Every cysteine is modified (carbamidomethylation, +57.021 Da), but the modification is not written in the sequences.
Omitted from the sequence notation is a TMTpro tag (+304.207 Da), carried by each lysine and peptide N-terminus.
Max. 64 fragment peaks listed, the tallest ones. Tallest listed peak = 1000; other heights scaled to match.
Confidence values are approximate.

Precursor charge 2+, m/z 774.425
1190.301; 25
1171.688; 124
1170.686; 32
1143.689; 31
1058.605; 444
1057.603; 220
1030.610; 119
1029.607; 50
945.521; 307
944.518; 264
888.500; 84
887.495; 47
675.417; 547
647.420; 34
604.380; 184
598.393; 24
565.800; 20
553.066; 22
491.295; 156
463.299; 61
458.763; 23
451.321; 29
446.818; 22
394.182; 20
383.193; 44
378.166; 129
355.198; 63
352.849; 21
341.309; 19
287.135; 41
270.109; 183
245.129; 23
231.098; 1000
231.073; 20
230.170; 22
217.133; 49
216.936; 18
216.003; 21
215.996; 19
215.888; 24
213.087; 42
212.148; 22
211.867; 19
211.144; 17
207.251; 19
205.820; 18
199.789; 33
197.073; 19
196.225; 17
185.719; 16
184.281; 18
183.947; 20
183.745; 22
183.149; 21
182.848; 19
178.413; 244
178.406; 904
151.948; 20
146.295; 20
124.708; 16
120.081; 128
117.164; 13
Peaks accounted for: {"y2+": 231.098, "y3+": 378.166, "b1+": 491.295, "b2+": 604.380, "b3+": 675.417, "b5+": 887.495, "b6+": 944.518, "b7+": 1057.603, "b8+": 1170.686, "y2-H2O+": 213.087, "a1+": 463.299, "a3+": 647.420, "a7+": 1029.607, "internal FP-CO": 217.133, "internal FP": 245.129, "internal PDG": 270.109, "internal PDGL": 383.193, "Imm-F": 120.081, "b6+ iso1": 945.521}
Interpretation: WLAPDGLIFPD, probability 99%
Matched intensity: 56%; Backbone bonds with an ion: 8 of 10; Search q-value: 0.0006; Protein: Protein arginine N-methyltransferase 1 (PRMT1, Q99873); Species: Homo sapiens; Measured neutral mass: 1546.835 Da

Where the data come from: Derived from Homo sapiens. Sample conditions: strain: HCT116; material: cell lysate; extract: soluble fraction after 48-58 °C heat gradient; multiplexed treatments: water control, O-acetyl-ADP-ribose, ADP-ribose, nicotinamide, NAD, AMP (1 mM each). Peptides were generated by digestion with trypsin. Spectra were acquired by HCD fragmentation; the instrument was Orbitrap Fusion Lumos.